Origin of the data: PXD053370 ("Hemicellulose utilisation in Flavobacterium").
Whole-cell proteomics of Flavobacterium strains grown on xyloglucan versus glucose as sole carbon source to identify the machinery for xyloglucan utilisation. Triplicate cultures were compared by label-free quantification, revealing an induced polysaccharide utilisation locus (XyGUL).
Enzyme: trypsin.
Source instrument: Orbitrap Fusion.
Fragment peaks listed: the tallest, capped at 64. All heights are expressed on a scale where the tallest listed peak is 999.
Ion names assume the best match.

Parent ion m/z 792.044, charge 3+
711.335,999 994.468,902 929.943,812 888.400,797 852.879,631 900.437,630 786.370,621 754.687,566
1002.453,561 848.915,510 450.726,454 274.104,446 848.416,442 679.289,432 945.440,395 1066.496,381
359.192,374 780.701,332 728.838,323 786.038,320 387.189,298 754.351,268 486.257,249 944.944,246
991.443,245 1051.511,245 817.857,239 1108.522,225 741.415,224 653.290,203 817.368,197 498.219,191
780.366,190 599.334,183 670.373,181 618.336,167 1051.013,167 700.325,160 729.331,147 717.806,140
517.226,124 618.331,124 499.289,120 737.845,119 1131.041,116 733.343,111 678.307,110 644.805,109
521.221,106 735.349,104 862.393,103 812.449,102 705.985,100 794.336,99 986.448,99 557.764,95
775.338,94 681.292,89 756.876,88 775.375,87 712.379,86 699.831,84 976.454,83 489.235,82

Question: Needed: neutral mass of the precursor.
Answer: 2373.110 Da = 3 × (m/z − 1.00728).

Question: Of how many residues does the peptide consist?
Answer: It has 20 residues.

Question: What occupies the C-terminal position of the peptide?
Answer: The residue is arginine (R).

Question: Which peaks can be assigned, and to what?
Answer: 618.33 = y5; 862.39 = y7 +ED; 991.44 = y8 +E; 653.29 = y10++ +QW; 717.81 = y11++ +E; 817.37 = y13++ +AQ; 852.88 = y14++ +A; 888.40 = y15++ +A; 944.94 = y16++ +L; 1002.45 = y17++ +D; 1066.50 = y18++ +K; 711.34 = y18+++; 1131.04 = y19++ +E; 754.35 = y19+++; 486.26 = b4; 599.33 = b5 +L; 670.37 = b6 +A; 741.42 = b7 +A; 812.45 = b8 +A; 756.88 = b13++; 786.04 = p-H2O+++; 786.37 = p-NH3+++; 754.69 = y19+++ isotope; 945.44 = y16++ isotope

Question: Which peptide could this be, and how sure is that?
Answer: IEKDLAAAQEQWEEDSKNNR
P(correct): 99%
Not ruled out: none